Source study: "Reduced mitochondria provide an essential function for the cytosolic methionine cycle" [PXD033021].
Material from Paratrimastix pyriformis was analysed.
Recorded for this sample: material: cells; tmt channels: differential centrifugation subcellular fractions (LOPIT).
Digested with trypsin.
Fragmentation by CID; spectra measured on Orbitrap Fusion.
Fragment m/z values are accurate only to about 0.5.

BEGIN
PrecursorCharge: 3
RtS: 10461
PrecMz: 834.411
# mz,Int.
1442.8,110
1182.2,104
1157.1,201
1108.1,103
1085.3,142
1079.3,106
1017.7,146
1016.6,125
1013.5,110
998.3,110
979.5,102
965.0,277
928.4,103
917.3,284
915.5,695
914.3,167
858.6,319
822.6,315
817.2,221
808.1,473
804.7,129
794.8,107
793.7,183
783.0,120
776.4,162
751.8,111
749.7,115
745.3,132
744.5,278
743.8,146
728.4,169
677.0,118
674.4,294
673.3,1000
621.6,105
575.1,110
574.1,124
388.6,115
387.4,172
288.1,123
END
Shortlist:
  [Acetyl]-M[Oxidation]QQQVPVFYDEYGNPFIVLR, 90%
Share of listed intensity explained: 61%
Bond coverage: 9 of 19
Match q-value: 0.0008
From protein: T-complex protein 1 subunit epsilon (PAPYR_797, A0ABQ8UUH6)
Protein positions: 1-20
Precursor neutral mass: 2500.211 Da
Order not shown by the fragments: M1-Q4, P6-V7, Y9-Y12, P15-I17, L19-R20
Peak identities: {"y2": 288.1, "y3": 387.4, "b4": 574.1, "b5": 673.3, "b5 13C": 674.4, "y12++": 743.8, "y6": 744.5, "y6 13C": 745.3, "b12++": 793.7, "y13-H2O++": 808.1, "y13++": 817.2, "b13++": 822.6, "y7": 858.6, "y8": 915.5, "y16++": 965.0, "b8": 1016.6}